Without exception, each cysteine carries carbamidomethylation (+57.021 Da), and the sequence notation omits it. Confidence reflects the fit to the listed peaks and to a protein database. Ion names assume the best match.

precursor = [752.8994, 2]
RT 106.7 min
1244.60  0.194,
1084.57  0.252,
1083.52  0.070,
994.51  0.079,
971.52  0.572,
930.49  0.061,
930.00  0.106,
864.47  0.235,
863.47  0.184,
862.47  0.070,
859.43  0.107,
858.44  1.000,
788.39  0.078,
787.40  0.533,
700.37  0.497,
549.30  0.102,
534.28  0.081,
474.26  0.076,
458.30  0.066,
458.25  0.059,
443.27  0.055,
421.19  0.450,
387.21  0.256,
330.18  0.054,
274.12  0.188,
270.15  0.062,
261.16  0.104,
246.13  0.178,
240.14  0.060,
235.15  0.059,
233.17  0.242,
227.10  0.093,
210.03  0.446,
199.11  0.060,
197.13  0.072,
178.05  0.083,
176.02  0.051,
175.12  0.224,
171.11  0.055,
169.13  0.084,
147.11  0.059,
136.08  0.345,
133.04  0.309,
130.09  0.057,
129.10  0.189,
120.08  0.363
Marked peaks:
120.08 immonium F
133.04 immonium C(cam)
171.11 GI internal
175.12 y1
199.11 PE-CO internal
227.10 PE internal
233.17 a2
246.13 LC-CO internal
261.16 b2
274.12 LC internal
387.21 LCL internal
421.19 b3
458.25 CLLA internal
474.26 y4
534.28 b4
700.37 y6
787.40 y7
858.44 y8
971.52 y9
Interpretation: FLCLLASPEGIER 90%
Modified residues: only the fixed ones | Theoretical neutral mass: 1503.7756 Da | Backbone bonds with an ion: 8 of 12 | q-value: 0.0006 | Observed mass: 1503.784 Da

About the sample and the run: Digestion: trypsin. Recorded on Q Exactive.